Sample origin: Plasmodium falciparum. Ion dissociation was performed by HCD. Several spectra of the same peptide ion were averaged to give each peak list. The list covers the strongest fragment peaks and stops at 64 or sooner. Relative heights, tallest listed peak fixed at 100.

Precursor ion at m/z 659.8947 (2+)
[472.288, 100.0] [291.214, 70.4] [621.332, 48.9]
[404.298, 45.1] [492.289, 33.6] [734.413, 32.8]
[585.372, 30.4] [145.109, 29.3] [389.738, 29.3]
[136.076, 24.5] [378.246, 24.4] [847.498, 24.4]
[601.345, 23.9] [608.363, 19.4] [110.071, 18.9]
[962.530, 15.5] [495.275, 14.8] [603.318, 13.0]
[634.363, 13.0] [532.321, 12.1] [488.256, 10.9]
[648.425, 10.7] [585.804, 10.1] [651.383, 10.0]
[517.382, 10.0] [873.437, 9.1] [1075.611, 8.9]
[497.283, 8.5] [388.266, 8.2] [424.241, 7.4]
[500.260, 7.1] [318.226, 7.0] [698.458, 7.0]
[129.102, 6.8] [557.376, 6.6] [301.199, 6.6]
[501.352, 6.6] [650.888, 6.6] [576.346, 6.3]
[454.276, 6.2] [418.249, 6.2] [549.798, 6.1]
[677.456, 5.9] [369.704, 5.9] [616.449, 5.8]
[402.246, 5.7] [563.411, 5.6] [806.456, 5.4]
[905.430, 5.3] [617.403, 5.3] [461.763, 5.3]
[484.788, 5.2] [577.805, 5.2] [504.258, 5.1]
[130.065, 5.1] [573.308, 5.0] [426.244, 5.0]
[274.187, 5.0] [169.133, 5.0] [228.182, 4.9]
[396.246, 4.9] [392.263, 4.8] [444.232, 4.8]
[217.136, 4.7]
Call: [+144.1021]-VIDIIENSK[+144.1021]
ID confidence: 99%
Mods: an iTRAQ 4-plex tag on the N-terminus and an iTRAQ 4-plex tag on K9
Elemental formula: C53[13C]6H103N13[15N]2O18
Monoisotopic mass: 1317.7748 Da
Bonds covered: 8 of 8
Identified fragments: intact tag = 145.109; y1-NH3 = 274.187; y1 = 291.214; y2 = 378.246; b3-H2O = 454.276; b3 = 472.288; y3 = 492.289; a4 = 557.376; b4 = 585.372; y4-H2O = 603.318; y4 = 621.332; parent-H2O++ = 650.888; parent-NH3++ = 651.383; b5 = 698.458; y5 = 734.413; y6 = 847.498; y7 = 962.530; y8 = 1075.611